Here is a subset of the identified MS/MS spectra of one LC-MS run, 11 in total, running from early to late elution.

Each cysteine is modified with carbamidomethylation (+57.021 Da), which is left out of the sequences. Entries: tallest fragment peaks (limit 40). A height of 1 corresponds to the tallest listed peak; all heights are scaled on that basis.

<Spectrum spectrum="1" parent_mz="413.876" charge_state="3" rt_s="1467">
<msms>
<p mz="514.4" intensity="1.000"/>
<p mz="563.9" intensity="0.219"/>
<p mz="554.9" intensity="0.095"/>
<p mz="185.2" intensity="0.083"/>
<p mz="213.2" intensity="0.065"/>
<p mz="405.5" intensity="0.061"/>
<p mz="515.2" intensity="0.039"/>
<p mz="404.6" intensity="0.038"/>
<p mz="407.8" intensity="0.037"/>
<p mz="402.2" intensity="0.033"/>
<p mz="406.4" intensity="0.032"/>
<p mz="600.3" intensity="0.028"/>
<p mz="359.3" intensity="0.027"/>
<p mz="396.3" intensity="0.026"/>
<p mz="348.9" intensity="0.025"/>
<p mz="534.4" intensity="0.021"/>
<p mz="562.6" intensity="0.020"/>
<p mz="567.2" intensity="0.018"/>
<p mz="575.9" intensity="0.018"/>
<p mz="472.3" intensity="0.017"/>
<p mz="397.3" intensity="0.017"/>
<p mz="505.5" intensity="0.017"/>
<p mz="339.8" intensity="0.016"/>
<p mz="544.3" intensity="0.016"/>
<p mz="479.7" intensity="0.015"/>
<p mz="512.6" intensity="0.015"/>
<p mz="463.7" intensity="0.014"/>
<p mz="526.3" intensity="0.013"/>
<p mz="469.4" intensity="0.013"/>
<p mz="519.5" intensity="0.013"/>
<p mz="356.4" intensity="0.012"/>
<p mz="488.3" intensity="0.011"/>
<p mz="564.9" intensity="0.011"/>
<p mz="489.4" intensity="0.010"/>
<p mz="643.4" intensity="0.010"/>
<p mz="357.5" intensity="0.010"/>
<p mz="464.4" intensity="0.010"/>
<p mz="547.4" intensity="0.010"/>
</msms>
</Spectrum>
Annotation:
ion	m/z
y5 2+	348.9
y8 2+	514.4
y9 2+	563.9
b2	213.2
y9-H2O 2+	554.9
a2	185.2
Match: IVTDDEEYKK
Confidence in the match: 0.99
PTMs: none; Observed mass: 1238.606 Da

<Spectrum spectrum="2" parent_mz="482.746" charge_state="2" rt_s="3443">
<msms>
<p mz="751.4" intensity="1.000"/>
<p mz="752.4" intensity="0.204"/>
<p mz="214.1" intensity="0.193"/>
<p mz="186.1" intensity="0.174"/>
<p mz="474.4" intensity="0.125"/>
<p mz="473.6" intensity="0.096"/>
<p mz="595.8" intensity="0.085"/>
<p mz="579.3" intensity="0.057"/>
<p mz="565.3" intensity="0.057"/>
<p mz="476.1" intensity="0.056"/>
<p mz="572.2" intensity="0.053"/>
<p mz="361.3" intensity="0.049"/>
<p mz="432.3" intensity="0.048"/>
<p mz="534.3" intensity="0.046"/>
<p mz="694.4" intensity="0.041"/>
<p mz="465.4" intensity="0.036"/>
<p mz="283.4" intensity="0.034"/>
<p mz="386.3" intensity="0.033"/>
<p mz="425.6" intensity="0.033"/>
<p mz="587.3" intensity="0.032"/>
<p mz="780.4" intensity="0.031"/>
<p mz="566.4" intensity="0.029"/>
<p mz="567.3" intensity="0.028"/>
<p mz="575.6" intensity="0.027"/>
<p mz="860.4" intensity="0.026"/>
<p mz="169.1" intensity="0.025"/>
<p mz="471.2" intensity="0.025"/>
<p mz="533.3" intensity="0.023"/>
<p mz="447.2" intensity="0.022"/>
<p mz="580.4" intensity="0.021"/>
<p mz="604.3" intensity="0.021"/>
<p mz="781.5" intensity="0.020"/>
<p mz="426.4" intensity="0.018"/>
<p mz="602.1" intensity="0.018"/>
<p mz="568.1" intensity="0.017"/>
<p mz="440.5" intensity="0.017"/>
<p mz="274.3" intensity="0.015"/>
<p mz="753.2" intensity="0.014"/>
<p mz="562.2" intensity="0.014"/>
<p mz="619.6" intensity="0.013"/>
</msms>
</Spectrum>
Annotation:
ion	m/z
y2	274.3
y3	361.3
y4	432.3
y5	579.3
y6	694.4
y7	751.4
b2	214.1
b4	386.3
b5	533.3
b6	604.3
b6-NH3	587.3
a2	186.1
prec-H2O 2+	473.6
y5 13C	580.4
y7 13C	752.4
Match: NVGDFASVR
Confidence in the match: 0.99
PTMs: none; Species: Magallana gigas; Observed mass: 963.477 Da

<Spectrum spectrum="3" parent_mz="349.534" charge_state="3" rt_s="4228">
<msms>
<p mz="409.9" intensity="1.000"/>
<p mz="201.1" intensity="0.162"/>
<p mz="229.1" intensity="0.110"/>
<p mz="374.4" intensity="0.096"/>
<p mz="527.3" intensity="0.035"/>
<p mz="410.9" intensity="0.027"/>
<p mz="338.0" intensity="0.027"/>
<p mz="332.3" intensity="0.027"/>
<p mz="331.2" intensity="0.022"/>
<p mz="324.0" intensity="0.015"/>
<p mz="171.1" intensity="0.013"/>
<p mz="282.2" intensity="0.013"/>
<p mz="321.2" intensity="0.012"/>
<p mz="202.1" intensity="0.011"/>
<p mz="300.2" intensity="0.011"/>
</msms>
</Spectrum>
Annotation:
ion	m/z
y6 2+	374.4
y7 2+	409.9
b2	229.1
a2	201.1
Match: DIAPFDLKK
Confidence in the match: 0.90
PTMs: none; Observed mass: 1045.580 Da

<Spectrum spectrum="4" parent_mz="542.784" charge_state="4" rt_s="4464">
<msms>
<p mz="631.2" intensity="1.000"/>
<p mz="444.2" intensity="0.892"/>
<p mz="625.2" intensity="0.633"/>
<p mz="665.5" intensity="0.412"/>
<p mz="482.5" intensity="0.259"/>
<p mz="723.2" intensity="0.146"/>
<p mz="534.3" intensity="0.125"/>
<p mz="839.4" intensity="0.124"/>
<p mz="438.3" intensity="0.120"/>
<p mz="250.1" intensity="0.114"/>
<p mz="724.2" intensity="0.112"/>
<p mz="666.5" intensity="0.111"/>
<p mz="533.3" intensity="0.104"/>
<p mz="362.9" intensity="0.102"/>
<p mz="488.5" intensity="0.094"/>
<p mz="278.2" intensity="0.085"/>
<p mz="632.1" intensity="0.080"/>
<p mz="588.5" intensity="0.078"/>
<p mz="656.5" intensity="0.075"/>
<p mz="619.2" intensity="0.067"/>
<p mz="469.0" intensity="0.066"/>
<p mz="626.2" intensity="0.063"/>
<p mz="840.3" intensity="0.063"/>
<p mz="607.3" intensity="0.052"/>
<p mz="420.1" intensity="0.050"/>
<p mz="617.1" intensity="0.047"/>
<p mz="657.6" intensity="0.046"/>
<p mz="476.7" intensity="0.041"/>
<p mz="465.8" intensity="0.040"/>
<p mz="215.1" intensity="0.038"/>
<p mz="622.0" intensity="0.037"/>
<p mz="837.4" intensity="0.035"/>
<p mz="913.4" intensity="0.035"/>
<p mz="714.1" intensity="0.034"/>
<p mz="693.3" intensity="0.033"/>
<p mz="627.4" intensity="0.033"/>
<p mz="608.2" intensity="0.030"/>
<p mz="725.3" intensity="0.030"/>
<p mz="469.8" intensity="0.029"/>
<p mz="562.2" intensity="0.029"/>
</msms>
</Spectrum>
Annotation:
ion	m/z
y11 2+	617.1
y12 2+	665.5
y13 2+	723.2
y13 3+	482.5
y17 3+	631.2
b2	278.2
b6 2+	362.9
b7	839.4
a2	250.1
y12 3+ or b4-H2O	444.2
y8 2+ or b9-H2O 2+	488.5
y5 or b5	625.2
b7 13C	840.3
Match: NYPSYVDPGTVPRPEIVHK
Confidence in the match: 0.90
PTMs: none; Observed mass: 2167.107 Da

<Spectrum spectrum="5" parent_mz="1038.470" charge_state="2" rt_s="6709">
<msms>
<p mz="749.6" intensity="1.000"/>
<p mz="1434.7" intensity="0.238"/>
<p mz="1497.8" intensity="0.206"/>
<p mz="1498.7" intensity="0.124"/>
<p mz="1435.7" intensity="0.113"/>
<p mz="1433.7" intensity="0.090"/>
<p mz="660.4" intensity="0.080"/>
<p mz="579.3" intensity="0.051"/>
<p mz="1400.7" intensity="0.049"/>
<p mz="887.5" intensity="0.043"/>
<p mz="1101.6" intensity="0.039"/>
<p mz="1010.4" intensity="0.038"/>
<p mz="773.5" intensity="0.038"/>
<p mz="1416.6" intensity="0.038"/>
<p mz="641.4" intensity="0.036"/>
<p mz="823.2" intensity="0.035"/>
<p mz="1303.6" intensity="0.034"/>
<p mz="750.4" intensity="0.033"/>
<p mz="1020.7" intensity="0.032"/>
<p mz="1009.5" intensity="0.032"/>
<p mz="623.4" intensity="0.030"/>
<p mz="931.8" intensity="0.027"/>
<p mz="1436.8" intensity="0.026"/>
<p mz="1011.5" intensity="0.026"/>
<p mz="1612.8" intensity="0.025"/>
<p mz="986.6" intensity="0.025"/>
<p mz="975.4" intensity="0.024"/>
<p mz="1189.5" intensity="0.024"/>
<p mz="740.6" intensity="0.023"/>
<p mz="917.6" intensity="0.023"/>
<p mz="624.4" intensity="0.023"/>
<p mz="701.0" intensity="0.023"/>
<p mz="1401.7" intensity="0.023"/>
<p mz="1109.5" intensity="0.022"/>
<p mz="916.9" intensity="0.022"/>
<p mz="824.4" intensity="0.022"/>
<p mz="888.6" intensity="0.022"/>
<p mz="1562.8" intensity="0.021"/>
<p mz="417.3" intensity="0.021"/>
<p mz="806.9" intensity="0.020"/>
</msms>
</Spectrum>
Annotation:
ion	m/z
y3	417.3
y6	660.4
y7	773.5
y8	887.5
y9	986.6
y10	1101.6
y13	1400.7
y13 2+	701.0
y14	1497.8
y14 2+	749.6
y15	1612.8
y15 2+	806.9
y17 2+	916.9
b5	579.3
b9	975.4
b11	1189.5
b13	1416.6
y13 13C	1401.7
y14 13C	1498.7
Match: GWGYDPPSDDVNLGADIER
Confidence in the match: 0.99
PTMs: none; Observed mass: 2074.925 Da

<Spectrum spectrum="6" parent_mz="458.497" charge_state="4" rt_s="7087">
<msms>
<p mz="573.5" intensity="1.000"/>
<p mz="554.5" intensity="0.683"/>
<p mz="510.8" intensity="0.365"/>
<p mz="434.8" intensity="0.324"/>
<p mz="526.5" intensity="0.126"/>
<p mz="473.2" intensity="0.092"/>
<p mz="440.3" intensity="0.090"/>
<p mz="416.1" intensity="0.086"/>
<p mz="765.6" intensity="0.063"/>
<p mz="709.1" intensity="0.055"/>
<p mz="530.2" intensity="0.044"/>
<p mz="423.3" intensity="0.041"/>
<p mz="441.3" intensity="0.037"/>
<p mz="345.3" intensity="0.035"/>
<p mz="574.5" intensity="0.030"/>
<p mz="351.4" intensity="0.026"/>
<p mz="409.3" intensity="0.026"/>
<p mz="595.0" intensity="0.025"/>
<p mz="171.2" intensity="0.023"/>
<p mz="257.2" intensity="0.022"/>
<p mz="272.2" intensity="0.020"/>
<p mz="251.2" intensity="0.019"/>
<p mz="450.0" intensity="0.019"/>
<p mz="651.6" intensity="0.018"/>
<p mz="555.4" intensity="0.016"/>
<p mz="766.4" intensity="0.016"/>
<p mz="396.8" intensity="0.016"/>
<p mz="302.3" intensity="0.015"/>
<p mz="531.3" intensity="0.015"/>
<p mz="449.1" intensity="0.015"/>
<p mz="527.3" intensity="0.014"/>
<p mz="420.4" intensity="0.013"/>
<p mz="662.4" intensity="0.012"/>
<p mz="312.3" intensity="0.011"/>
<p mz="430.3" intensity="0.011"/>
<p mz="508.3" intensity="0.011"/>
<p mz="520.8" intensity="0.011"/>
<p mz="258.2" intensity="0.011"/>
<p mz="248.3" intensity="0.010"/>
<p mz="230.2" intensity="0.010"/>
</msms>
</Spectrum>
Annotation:
ion	m/z
y3	409.3
y9 2+	526.5
y9 3+	351.4
y10 2+	595.0
y11 3+	434.8
y12 2+	709.1
y12 3+	473.2
y13 2+	765.6
y13 3+	510.8
y14 3+	554.5
y15 3+	573.5
b2	171.2
b5	530.2
b5 13C	531.3
Match: LGMLDLHPDIFAVHPR
Confidence in the match: 0.99
PTMs: none; Observed mass: 1829.959 Da

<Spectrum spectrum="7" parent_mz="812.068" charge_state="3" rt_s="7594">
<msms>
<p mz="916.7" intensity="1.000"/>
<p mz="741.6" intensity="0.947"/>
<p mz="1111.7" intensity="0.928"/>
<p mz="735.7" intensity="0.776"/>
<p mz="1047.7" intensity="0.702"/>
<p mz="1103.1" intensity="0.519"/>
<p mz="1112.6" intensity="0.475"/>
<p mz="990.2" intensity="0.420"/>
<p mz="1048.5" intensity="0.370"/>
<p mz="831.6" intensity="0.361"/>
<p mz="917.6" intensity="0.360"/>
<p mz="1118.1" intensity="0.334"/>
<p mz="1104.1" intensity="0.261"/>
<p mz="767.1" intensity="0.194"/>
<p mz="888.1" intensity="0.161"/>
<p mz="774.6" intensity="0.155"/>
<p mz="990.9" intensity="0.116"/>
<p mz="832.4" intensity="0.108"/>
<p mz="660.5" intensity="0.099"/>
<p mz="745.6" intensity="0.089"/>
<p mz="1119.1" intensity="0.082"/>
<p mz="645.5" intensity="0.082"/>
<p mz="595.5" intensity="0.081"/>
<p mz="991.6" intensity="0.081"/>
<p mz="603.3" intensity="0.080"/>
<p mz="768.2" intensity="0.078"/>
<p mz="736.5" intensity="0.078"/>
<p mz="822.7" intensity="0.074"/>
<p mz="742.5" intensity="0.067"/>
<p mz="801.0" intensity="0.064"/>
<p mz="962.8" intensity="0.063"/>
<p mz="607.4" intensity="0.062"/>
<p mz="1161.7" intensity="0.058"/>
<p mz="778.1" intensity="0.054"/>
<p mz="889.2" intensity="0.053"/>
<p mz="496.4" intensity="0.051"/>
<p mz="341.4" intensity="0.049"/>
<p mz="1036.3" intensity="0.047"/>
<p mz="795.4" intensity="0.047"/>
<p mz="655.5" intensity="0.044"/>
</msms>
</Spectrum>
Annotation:
ion	m/z
y7	741.6
y9	991.6
y9 2+	496.4
y12 2+	645.5
y14 2+	767.1
y15 2+	831.6
y16 2+	888.1
y17 2+	916.7
y18 2+	990.2
y19 2+	1047.7
y20 2+	1111.7
y21 3+	774.6
b3	341.4
b5	603.3
b6	660.5
y15-H2O 2+	822.7
a7	745.6
y7 13C	742.5
Match: LVQDFGLENEVAQHLASTYGDK
Confidence in the match: 0.99
PTMs: none; Observed mass: 2433.182 Da

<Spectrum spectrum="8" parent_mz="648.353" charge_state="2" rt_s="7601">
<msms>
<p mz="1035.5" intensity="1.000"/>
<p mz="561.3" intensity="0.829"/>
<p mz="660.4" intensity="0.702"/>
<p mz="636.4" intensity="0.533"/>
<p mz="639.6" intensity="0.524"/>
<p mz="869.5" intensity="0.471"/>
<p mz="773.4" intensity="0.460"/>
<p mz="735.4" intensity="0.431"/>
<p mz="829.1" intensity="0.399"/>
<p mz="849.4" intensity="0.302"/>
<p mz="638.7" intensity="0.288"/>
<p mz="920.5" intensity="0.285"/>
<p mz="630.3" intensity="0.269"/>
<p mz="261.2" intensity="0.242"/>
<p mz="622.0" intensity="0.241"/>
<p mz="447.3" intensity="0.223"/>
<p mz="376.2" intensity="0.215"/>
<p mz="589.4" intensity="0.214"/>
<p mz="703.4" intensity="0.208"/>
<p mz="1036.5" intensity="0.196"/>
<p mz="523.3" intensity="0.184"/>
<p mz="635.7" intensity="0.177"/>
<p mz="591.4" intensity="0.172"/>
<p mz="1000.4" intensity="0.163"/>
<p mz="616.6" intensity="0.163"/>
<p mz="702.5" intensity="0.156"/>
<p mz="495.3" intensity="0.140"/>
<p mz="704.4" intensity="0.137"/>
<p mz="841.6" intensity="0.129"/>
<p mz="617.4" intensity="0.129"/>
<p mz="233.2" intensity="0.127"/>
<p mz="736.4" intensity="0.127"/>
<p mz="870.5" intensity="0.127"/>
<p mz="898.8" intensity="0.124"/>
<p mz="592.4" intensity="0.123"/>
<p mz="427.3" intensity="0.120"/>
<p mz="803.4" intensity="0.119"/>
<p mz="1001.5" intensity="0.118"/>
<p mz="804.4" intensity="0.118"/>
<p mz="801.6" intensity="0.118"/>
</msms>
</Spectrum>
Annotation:
ion	m/z
y4	447.3
y5	561.3
y6	660.4
y7	773.4
y8	920.5
y9	1035.5
b3	376.2
b4	523.3
b5	636.4
b6	735.4
b7	849.4
a2	233.2
a4	495.3
y2 or b2	261.2
prec-H2O 2+	639.6
b6 13C	736.4
y9 13C	1036.5
Match: IFDFLVNSVNK
Confidence in the match: 0.99
PTMs: none; Observed mass: 1294.691 Da

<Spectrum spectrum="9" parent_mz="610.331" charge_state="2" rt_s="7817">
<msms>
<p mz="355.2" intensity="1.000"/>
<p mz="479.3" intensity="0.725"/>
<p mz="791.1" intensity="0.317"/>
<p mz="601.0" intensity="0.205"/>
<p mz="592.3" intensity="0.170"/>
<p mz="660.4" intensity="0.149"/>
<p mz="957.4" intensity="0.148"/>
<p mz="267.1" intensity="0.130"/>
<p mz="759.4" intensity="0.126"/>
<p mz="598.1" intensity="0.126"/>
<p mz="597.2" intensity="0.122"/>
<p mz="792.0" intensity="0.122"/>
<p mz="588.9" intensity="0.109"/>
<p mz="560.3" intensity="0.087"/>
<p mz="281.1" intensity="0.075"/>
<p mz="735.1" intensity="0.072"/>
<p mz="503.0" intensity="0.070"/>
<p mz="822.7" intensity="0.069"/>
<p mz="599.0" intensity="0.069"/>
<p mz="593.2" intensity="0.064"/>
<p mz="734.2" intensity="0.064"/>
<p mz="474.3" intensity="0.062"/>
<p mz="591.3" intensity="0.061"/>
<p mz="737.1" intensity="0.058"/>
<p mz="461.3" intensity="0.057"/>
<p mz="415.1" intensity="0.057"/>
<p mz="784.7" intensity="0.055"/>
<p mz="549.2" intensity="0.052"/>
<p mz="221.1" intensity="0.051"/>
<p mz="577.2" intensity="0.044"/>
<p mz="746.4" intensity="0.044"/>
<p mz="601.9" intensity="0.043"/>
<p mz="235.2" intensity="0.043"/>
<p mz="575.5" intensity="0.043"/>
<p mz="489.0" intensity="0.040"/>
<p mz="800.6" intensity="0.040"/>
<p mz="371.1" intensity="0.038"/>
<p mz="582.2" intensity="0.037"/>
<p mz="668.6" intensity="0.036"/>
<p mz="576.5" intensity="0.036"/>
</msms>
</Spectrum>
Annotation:
ion	m/z
y4	474.3
y5	660.4
y6	759.4
b4	461.3
b5	560.3
b6	746.4
Match: VDFVVWPVMK
Confidence in the match: 0.90
PTMs: none; Observed mass: 1218.647 Da

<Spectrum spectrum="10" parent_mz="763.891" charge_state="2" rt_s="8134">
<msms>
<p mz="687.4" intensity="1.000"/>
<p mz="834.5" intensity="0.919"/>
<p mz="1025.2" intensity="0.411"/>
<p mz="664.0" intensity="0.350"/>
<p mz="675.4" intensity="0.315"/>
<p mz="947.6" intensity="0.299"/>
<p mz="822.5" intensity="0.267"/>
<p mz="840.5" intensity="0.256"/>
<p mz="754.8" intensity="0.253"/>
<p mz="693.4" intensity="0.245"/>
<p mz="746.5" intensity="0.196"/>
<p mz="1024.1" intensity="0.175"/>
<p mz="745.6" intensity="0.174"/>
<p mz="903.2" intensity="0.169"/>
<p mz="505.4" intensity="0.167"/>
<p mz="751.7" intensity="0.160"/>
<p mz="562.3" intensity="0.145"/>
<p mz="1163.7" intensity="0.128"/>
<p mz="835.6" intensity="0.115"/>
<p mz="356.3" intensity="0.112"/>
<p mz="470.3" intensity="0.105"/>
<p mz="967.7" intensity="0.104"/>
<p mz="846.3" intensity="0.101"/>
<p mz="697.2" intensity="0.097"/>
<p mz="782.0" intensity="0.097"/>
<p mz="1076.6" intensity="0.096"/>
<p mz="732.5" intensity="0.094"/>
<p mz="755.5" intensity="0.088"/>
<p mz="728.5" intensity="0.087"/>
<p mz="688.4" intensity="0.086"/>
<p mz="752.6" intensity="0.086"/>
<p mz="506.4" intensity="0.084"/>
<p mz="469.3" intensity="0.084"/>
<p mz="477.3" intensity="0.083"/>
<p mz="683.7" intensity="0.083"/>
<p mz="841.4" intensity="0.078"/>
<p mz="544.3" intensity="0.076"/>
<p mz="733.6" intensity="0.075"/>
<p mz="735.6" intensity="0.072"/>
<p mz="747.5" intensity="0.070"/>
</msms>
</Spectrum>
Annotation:
ion	m/z
y5	477.3
y7	687.4
y8	834.5
y9	947.6
y10	1076.6
y11	1163.7
y12 2+	664.0
b6	693.4
b7	840.5
b5-H2O	562.3
b6-H2O	675.4
b7-H2O	822.5
prec-H2O 2+	754.8
y7 13C	688.4
y8 13C	835.6
b7 13C	841.4
Match: SIYSELFPLGDASK
Confidence in the match: 0.99
PTMs: none; Observed mass: 1525.767 Da

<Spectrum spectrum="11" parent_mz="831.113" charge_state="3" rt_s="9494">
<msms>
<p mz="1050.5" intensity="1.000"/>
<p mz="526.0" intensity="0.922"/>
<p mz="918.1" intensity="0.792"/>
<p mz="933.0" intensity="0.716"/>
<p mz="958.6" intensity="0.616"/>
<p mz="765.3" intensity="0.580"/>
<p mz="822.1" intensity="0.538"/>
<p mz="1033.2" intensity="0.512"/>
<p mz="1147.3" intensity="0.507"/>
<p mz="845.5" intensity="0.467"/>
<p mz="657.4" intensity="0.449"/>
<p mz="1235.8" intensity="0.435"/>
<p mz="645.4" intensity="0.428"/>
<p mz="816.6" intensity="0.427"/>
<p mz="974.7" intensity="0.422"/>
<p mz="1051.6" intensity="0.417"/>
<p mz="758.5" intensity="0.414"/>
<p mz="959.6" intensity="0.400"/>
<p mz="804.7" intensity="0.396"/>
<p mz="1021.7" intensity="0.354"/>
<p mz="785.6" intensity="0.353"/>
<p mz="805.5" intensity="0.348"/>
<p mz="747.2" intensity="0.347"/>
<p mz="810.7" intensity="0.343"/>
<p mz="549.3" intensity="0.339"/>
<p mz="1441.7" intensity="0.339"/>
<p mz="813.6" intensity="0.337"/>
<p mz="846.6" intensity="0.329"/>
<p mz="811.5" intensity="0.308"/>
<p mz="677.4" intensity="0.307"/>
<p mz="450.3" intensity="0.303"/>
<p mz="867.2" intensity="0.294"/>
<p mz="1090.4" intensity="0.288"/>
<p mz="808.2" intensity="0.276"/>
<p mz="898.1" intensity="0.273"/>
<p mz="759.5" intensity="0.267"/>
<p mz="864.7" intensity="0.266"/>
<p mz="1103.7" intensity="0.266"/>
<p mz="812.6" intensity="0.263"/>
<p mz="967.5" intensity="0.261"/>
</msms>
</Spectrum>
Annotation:
ion	m/z
y3	450.3
y4	549.3
y5	677.4
y8	1050.5
y8 2+	526.0
y12 2+	747.2
y13 2+	810.7
y14 2+	867.2
y15 2+	918.1
y16 2+	974.7
b6	657.4
b7	758.5
b13	1441.7
b18 2+	1021.7
y8 13C	1051.6
Match: MDLALLTLQLEAEPLYQVFQR
Confidence in the match: 0.90
PTMs: none; Observed mass: 2490.317 Da

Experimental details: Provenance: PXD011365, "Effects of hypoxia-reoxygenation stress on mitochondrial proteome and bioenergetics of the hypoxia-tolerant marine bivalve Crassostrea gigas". The sample was sourced from Magallana gigas. The sample: material: gill mitochondria; extract: phosphoprotein-enriched mitochondrial proteins. Peptides were produced with trypsin as the protease. MS/MS fragmentation: CID. Fragment masses are of low resolution, good to about 0.5 m/z.